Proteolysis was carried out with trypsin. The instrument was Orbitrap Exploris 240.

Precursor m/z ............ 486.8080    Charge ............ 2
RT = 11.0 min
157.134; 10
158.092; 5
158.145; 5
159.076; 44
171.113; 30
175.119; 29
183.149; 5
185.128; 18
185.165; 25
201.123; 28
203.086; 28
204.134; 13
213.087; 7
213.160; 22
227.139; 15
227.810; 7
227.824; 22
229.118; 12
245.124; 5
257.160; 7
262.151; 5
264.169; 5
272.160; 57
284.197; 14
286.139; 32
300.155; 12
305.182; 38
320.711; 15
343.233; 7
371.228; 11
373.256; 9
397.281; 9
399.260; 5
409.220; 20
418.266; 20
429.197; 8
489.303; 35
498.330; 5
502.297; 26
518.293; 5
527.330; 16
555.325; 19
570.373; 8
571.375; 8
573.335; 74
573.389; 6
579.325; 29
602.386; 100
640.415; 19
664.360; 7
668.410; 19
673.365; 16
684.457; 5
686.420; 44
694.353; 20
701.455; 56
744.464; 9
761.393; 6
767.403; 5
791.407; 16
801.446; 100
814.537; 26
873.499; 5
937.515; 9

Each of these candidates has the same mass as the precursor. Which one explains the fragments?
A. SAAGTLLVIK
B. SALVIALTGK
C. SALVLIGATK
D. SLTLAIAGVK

Selected: B, SALVIALTGK. Matched b and y ions per candidate: 2 for A, 10 for B, 7 for C and 1 for D.

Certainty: very high
Explained peaks: 204.134 = y2 | 305.182 = y3 | 418.266 = y4 | 489.303 = y5 | 602.386 = y6 | 701.455 = y7 | 814.537 = y8 | 159.076 = b2 | 272.160 = b3 | 371.228 = b4 | 399.260 = y8-NH3++ | 343.233 = a4 | 284.197 = internal ALV | 397.281 = internal ALVI
Likely interfering peptide: IGVREIPDGLFSR (3+, m/z 486.94): 171.113 = b2 | 175.119 = y1 | 262.151 = y2 | 409.220 = y3 | 555.325 = b5 | 579.325 = y5 | 668.410 = b6 | 694.353 = y6 | 791.407 = y7 | 937.515 = b9